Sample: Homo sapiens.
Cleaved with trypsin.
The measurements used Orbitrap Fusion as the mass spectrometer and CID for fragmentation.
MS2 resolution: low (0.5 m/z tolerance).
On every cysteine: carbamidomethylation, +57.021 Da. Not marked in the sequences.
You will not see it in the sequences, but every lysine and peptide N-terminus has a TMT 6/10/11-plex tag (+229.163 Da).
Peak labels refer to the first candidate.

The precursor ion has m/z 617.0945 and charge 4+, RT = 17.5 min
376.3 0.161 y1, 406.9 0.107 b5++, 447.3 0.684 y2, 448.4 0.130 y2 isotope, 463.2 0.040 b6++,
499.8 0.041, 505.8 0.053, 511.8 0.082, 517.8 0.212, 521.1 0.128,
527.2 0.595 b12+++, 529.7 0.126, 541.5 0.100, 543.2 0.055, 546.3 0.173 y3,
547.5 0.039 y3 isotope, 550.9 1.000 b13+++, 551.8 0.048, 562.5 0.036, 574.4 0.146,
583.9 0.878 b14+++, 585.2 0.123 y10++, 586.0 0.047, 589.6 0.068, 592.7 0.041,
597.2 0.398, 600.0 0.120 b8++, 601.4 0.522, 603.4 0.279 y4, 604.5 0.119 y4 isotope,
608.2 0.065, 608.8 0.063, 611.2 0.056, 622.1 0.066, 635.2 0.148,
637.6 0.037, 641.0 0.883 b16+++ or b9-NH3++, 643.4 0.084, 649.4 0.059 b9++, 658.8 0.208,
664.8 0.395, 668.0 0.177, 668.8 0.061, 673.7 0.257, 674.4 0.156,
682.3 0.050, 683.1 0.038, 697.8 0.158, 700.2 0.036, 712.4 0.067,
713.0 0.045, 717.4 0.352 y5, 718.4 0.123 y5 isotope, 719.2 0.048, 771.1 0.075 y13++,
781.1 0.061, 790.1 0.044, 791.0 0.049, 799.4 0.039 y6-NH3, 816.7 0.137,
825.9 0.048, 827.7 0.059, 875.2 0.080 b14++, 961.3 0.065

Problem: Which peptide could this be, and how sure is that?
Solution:
  INM[Oxidation]AHLCIVGSHAVNGVAK (prob. 0.99)

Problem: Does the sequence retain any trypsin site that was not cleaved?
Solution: No, none.

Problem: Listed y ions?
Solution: y1, y2, y3, y4, y5, y10 and y13.